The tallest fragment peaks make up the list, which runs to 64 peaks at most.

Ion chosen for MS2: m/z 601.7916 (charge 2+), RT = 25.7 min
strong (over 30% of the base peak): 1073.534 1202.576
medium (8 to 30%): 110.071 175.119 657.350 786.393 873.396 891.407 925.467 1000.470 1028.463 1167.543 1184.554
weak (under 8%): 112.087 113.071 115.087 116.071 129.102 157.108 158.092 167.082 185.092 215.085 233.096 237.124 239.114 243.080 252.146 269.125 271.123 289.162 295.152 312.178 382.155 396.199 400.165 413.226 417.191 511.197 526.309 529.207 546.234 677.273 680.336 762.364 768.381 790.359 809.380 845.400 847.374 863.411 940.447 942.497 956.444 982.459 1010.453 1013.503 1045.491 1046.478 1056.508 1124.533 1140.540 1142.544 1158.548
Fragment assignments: y1 +R at 175.119; y2 +H at 312.178; y3 +T at 413.226; y4 +L at 526.309; y5 +M at 657.350; y6 +E at 786.393; y7 +R at 942.497; y8 +M at 1073.534; b3 +EMR at 417.191; b4 +E at 546.234; b5 +M at 677.273; b6 +L at 790.359; b7 +T at 891.407; b8 +H at 1028.463; y1-H2O at 157.108; y1-NH3 at 158.092; y2-NH3 at 295.152; y3-NH3 at 396.199; y6-H2O at 768.381; y7-NH3 at 925.467; y8-NH3 at 1056.508; b2-H2O at 243.080; b3-NH3 at 400.165; b4-NH3 at 529.207; b7-H2O at 873.396; b8-H2O at 1010.453; a2 at 233.096; a6 at 762.364; a7 at 863.411; a8 at 1000.470; precursor at 1202.576; int TH at 239.114; imm(H) at 110.071; imm(R-NH3) at 112.087
Best candidate: EMREMLTHR
Estimated confidence: high, 99%
Modifications: none; Molecular formula: C48H83N17O15S2; Calculated mass: 1201.5696 Da; Mass error: -0.8 ppm; Explained intensity: 75%; Bond coverage: 8 of 8; From protein: Hypoxia-inducible factor 1-alpha (HIF1A, Q16665); Residues: 143-151; Taxon: Homo sapiens; Precursor neutral mass: 1201.569 Da

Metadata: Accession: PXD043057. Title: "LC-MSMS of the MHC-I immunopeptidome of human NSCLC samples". The origin of the sample is Homo sapiens. Conditions of this sample: material: lung tumor tissue; clinical group: non-small cell lung carcinoma; extract: MHC class I immunoprecipitation (W6/32), eluted peptides. There was no protease digestion in this experiment. The peptides were measured on orbitrap.